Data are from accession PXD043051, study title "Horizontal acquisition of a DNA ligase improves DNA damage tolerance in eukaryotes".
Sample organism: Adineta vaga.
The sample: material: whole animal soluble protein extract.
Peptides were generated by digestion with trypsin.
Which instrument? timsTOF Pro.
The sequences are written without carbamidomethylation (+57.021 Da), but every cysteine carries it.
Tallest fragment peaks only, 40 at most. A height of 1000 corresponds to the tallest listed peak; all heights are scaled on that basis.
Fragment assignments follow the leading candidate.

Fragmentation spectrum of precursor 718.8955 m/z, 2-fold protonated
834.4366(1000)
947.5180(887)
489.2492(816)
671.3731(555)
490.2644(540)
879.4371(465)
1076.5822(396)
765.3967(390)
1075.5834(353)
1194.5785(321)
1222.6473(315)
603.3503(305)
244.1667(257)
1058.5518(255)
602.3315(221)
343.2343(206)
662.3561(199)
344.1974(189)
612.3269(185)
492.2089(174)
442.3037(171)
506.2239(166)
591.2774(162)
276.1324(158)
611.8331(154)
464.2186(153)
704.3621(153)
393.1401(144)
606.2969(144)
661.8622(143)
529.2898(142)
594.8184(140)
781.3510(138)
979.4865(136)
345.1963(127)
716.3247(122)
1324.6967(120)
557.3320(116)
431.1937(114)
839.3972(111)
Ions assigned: 244.17 = y2 | 276.13 = int FQ | 343.23 = y3 | 344.20 = b3-H2O | 393.14 = int YND | 442.30 = y4 | 490.26 = b4 | 492.21 = int YNDV | 506.22 = int LYND | 529.29 = y9-H2O(2+) | 557.33 = y5 | 603.35 = b5 | 611.83 = y10(2+) | 662.36 = y11(2+) | 671.37 = y6 | 834.44 = y7 | 947.52 = y8 | 1058.55 = y9-NH3 | 1075.58 = y9 | 1076.58 = y9 iso1 | 1222.65 = y10
Putative peptide: ITFQLYNDVVPK
Assignment confidence: very strong, 99%
Monoisotopic mass: 1435.7711 Da; Measured neutral mass: 1435.776 Da